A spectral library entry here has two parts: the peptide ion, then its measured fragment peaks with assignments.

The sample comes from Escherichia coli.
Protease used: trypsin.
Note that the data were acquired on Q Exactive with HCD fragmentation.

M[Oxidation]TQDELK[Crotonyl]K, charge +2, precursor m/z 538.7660
101.07 6 Q immonium
110.07 24
112.08 4
120.08 7
129.07 6
129.10 17 y1-H2O
130.09 14 y1-NH3
136.08 7
147.11 18 y1
152.11 74
157.10 7
158.09 8
167.06 5
169.10 5
169.13 6
171.15 7
175.12 17
185.09 6 b2-CH4SO
189.09 6
212.10 4
217.08 6
221.10 5 a2
230.11 4
232.14 4
246.16 7
259.14 6
276.17 100
299.06 14
301.06 15
343.23 16 y2
417.04 6
426.21 5
456.32 6 y3
601.34 7
644.37 4
700.39 9 y5
714.43 5
811.43 4 y6-NH3
828.45 6 y6
873.47 5
How sure: firm, 99%

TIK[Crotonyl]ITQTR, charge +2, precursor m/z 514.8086
101.07 10 Q immonium
142.12 3
143.12 2
152.11 64
158.09 1 y1-NH3
159.08 7
160.04 2
166.36 1
169.13 17
175.12 6 y1
187.07 9
187.14 100 a2
215.14 10 b2
259.14 3 y2-NH3
276.17 3 y2
282.22 20 int. IK[Crotonyl]-CO
310.21 8 int. IK[Crotonyl]
404.22 6 y3
407.74 7 y6++
411.26 9 b3
452.23 2
458.28 2
485.97 1
505.27 48 y4
613.08 1
618.36 55 y5
686.39 3
753.42 2
773.41 8
797.45 2 y6-NH3
814.48 78 y6
844.44 2
How sure: firm, 99%

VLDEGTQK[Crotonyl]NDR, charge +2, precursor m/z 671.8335
104.05 17
110.07 10
129.10 12
132.08 10
133.09 12
152.11 56
158.09 17 y1-NH3
173.13 18
175.12 42 y1
185.17 100 a2
186.09 14
197.13 10
201.12 10 int. LD-CO
213.16 35 b2
226.08 12
229.12 10 int. LD
233.10 12
243.11 13
245.08 14 int. DE
261.09 19
328.19 31 b3
361.20 23
383.19 11
404.19 16 y3
434.72 10 y7-H2O++
435.22 13
587.32 19
600.31 22 y4
700.40 15
728.37 24 y5
829.42 26 y6
841.48 49
886.44 61 y7
997.47 13 y8-H2O
1014.52 22
1015.49 44 y8
1112.49 11 y9-H2O
1113.49 11 y9-NH3
1130.51 97 y9
1243.58 12 y10
How sure: firm, 99%

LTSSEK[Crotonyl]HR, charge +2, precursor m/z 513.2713
101.07 7
102.06 11 E immonium
110.07 81 H immonium
112.09 7 R-NH3 immonium
115.09 6
129.10 38
130.09 7
136.08 11
140.14 28
142.12 26
143.08 11
147.11 15
152.11 81
158.09 8 y1-NH3
161.09 9
169.13 17
175.12 47 y1
187.14 49 a2
197.13 22 b2-H2O
215.14 26 b2
254.15 46
260.20 21
267.11 9
276.17 48
284.16 7 b3-H2O
312.18 13 y2
343.23 16
362.69 12 y5++
367.23 18
397.20 12 y6-H2O++
406.21 27 y6++
456.73 24 y7++
508.30 19 y3
542.31 45
637.35 14 y4
724.38 31 y5
804.40 8
811.41 100 y6
847.41 7
912.45 30 y7
How sure: firm, 99%